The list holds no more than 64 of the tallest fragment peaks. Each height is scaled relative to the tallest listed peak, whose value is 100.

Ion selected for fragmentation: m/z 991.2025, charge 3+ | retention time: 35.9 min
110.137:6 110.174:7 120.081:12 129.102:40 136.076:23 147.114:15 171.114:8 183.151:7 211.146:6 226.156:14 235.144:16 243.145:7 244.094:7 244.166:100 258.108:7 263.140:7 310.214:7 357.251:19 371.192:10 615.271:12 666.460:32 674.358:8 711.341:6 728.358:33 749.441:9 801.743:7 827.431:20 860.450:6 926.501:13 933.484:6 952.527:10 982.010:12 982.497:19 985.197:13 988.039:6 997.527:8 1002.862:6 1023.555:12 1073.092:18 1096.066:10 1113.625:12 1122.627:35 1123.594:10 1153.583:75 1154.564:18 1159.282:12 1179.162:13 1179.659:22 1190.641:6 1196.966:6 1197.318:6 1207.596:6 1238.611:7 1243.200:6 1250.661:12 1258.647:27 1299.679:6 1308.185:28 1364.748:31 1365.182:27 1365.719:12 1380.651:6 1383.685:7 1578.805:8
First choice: DAGENKIVVAAGYADAYRVGAVDPLVIPK
Match confidence: 99%
Alternatives: n/a
Precursor mass error: +1.4 ppm
Explained intensity: 75%
Bonds covered: 16 of 28
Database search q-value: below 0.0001
Organism: Methanococcus maripaludis
Observed mass: 2970.586 Da
Peak annotations: 129.102 (y1-18), 136.076 (imm(Y)), 147.114 (y1), 171.114 (int(VA)), 183.151 (int(PL-28)), 211.146 (int(PL)), 226.156 (y2-18), 243.145 (int(NK)), 244.094 (b3), 244.166 (y2), 258.108 (int(AGE)), 310.214 (int(PLV)), 357.251 (y3), 615.271 (b6), 666.460 (y6), 711.341 (b7-17), 728.358 (b7), 749.441 (y14^2), 827.431 (b8), 926.501 (b9), 952.527 (y18^2), 982.497 (b19^2), 985.197 (p-18^3), 988.039 (y19^2), 997.527 (b10), 1023.555 (y20^2), 1073.092 (y21^2), 1096.066 (b22^2), 1113.625 (y22-18^2), 1122.627 (y22^2), 1153.583 (b23^2), 1179.162 (y23^2), 1179.659 (y23^2+i), 1243.200 (y24^2), 1258.647 (b25^2), 1299.679 (b26-17^2), 1308.185 (b26^2), 1364.748 (y26^2)

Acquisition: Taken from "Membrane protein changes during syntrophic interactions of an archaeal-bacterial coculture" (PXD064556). Species in the dataset: Nitratidesulfovibrio vulgaris str. Hildenborough and Methanococcus maripaludis S2. Proteins were cut into peptides with trypsin. The fragmentation method was HCD, and the measurements were made on Orbitrap Exploris 480.